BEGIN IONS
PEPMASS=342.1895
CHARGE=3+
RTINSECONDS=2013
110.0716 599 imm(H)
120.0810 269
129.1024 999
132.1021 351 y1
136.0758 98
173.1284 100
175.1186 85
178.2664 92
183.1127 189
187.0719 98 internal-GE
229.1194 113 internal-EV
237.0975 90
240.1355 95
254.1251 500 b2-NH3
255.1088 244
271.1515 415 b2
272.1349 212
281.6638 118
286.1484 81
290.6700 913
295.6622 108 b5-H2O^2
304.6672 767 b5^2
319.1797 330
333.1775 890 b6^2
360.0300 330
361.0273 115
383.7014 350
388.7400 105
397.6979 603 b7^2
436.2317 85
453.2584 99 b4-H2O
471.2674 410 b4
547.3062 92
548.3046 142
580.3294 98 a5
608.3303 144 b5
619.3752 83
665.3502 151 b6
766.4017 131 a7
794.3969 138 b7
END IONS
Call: NRISHGEVL (very strong, 99%)
Modified residues: none | Molecular formula: C43H73N15O14 | Error: +0.5 ppm | Bonds covered: 6 of 8 | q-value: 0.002 | Protein: Serrate RNA effector molecule homolog (SRRT, Q9BXP5) | Residues: 652-660 | Protein's organism: Homo sapiens | Precursor neutral mass: 1023.547 Da | Residues whose order the peaks leave open: N1-R2, I3-S4

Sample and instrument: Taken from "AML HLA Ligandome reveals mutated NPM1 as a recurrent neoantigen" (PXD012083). Organism: Homo sapiens. Recorded for this sample: clinical group: acute myeloid leukemia; extract: HLA-bound peptides (immunoprecipitation). The peptides were analyzed without enzymatic digestion. Fragmentation | HCD.